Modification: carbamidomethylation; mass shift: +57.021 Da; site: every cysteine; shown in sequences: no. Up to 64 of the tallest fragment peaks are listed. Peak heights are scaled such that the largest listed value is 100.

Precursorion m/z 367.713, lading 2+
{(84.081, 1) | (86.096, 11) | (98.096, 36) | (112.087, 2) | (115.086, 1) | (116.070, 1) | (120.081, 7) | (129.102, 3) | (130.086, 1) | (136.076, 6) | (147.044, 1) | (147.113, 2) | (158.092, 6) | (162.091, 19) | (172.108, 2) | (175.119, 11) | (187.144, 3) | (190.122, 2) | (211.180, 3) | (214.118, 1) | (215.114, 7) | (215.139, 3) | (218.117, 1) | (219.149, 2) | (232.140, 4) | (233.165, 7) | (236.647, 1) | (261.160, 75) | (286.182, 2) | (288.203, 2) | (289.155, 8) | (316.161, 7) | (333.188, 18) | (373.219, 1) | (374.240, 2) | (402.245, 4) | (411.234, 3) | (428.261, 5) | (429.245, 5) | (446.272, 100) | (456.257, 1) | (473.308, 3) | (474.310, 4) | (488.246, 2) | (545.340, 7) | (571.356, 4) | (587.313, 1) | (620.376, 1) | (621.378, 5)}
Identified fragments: no ion series assigned
Putative peptide: no confident match

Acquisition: This sample is of Homo sapiens origin. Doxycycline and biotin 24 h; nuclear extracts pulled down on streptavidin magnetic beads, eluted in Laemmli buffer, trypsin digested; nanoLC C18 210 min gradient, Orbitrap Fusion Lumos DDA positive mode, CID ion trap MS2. Conditions of this sample: strain: JVM2; material: nuclear protein extract; genotype: BioID2 only (control); treatment: doxycycline 0.1 ug/mL and biotin 50 uM; time: 24 h; extract: streptavidin pull-down of biotinylated proteins. Digestion of the proteins employed trypsin. Mass spectrometer Orbitrap Fusion Lumos, fragmentation HCD.